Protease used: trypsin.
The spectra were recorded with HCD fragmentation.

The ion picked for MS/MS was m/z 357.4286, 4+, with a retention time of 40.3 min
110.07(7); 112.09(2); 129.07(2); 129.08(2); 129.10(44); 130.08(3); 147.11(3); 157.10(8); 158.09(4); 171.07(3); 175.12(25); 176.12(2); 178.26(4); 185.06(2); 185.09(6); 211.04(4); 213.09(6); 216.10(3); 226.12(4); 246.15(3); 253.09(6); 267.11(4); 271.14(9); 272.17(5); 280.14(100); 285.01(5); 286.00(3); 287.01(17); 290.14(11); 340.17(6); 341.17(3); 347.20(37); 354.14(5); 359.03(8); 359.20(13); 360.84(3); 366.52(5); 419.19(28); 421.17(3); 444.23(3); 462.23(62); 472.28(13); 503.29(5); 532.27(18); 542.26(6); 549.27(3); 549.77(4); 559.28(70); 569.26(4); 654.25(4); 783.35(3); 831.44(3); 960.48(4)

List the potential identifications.
ITDHEGNKIEDR [99%]

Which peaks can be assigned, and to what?
419.19 is y_3 | 175.12 is y_1 | 532.27 is y_4 | 290.14 is y_2 | 110.07 is imm H | 366.52 is y_9+++ | 960.48 is y_8 | 549.77 is y_9++ M+1 | 158.09 is y_1-NH3 | 831.44 is y_7 | 549.27 is y_9++ | 176.12 is y_1 M+1 | 112.09 is imm R-NH3

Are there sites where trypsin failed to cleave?
1 (after K8).

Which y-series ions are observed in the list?
y1, y2, y3, y4, y7, y8 and y9.

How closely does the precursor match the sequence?
The calculated value is m/z 357.4285, and the resulting error is +0.3 ppm.